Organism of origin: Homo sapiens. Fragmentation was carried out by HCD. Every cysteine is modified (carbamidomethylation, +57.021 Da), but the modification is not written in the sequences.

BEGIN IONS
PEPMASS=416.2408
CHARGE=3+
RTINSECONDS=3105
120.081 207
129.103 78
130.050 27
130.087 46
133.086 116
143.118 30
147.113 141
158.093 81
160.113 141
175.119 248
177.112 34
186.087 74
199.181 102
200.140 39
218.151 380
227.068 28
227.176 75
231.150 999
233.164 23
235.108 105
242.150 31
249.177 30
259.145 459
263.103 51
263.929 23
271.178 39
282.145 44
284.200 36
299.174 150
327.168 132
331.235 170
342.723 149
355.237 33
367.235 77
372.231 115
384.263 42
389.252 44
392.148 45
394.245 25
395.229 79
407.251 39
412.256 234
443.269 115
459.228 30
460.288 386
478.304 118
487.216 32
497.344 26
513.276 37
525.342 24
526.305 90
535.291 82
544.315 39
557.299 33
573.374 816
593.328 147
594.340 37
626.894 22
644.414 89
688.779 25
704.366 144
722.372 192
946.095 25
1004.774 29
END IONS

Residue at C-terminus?
K, lysine.

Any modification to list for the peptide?
No modifications to list.

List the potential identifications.
LLQGLEDFIAK (confidence 99%)

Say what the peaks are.
120.081: imm(F)
129.103: y1-H2O+
130.087: y1-NH3+
147.113: y1+
199.181: a2+
200.140: y2-H2O+
218.151: y2+
227.176: b2+
299.174: LQG internal
331.235: y3+
355.237: b3+
384.263: a4+
392.148: EDF internal
394.245: b4-H2O+
395.229: b4-NH3+
412.256: b4+
478.304: y4+
497.344: a5+
525.342: b5+
593.328: y5+
704.366: y6-H2O+
722.372: y6+

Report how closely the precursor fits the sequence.
Theory gives m/z 416.2396; the error is then +2.9 ppm.

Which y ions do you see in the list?
y1, y2, y3, y4, y5 and y6.

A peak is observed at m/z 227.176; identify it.
At m/z 227.176: b2+, corresponding to the first 2 residues (LL), charge 1+.